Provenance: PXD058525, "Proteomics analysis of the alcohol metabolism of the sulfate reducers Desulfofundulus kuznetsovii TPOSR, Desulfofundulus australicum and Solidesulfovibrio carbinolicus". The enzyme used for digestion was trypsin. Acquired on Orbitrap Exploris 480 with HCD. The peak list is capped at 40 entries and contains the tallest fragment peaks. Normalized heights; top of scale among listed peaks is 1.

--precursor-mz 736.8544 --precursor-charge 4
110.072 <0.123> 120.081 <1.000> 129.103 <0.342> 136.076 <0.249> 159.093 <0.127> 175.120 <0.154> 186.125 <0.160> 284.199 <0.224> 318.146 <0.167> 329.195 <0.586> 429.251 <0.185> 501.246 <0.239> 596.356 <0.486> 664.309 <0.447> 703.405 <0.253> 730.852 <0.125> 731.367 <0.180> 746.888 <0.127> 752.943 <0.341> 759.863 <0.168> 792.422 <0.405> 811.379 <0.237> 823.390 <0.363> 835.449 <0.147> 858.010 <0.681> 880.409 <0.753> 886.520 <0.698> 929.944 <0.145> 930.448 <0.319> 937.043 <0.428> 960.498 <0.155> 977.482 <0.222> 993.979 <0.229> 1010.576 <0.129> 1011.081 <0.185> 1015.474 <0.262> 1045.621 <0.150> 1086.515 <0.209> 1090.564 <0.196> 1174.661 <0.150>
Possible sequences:
- LIEHSGRPEDYYGQNVAGFFYGDPGR	good, 90%
Modified residues: none
Formula: C133H186N36O41
Share of listed intensity explained: 46%
Cleavages seen: 11 of 25
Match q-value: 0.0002
Protein: Methyl-accepting chemotaxis protein (C3Y92_11605, A0A4P6HL20)
Position in protein: 289-314
Order taken from the database: L1-Y12, G13-Q14, G22-D23, P24-G25
Fragment assignments: 175.12 y1; 329.20 y3; 501.25 y5; 664.31 y6; 811.38 y7; 1015.47 y9; 1086.52 y10; 730.85 b12(2+); 823.39 b14(2+); 880.41 b15(2+); 929.94 b16(2+); 993.98 b18(2+); 110.07 Imm-H; 120.08 Imm-F; 136.08 Imm-Y; 930.45 b16(2+) 13C